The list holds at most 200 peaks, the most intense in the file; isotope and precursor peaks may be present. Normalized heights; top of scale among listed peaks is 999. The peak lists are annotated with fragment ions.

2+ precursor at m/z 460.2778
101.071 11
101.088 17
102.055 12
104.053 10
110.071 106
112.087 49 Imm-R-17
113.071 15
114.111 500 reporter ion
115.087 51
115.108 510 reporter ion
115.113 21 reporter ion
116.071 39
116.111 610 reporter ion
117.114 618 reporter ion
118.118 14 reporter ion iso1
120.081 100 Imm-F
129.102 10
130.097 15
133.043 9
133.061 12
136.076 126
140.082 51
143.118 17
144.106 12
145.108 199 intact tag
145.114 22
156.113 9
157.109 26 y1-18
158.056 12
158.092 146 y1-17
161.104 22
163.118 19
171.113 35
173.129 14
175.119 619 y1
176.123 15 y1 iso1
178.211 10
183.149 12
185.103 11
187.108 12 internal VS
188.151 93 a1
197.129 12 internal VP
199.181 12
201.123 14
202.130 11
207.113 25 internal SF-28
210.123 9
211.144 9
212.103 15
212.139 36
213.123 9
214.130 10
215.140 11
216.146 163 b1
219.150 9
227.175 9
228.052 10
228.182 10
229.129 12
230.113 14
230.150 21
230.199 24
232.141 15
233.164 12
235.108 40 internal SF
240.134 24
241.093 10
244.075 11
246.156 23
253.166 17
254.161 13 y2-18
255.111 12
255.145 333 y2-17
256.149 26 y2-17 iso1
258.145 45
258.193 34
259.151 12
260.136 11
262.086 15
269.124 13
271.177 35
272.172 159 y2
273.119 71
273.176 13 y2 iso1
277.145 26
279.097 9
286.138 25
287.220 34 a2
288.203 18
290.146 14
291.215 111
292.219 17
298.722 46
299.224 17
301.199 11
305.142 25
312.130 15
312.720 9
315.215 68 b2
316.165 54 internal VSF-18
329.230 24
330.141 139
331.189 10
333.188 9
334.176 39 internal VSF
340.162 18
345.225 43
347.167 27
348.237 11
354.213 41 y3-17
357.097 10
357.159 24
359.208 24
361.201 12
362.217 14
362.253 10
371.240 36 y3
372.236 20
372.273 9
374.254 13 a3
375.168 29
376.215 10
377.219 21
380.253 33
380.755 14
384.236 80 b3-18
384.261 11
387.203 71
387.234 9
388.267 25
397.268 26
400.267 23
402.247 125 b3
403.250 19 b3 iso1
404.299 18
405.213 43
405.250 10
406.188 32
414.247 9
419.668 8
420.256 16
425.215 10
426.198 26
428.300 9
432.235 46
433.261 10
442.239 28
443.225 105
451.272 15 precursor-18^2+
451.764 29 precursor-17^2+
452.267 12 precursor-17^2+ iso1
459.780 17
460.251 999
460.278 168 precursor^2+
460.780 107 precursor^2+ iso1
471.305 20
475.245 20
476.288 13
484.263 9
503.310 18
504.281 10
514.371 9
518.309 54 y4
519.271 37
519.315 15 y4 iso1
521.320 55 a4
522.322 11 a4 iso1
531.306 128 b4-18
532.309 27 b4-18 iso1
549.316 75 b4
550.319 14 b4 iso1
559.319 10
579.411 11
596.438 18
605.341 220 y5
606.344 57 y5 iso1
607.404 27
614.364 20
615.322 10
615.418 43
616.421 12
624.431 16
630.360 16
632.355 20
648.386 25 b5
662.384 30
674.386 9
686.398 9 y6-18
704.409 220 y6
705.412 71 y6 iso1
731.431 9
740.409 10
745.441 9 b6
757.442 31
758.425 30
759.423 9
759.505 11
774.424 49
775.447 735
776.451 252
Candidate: (+144.10)-AVSFVPR (99%)
Matched intensity: 54%
Backbone bonds with an ion: 6 of 6
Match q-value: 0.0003
Stretches of unproven order: none

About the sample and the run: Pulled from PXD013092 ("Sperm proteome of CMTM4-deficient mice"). The sample material stems from Mus musculus. Recorded for this sample: material: sperm; itraq mix: Cmtm4 knockout and wild type. The protease used was trypsin. Measured on Q Exactive.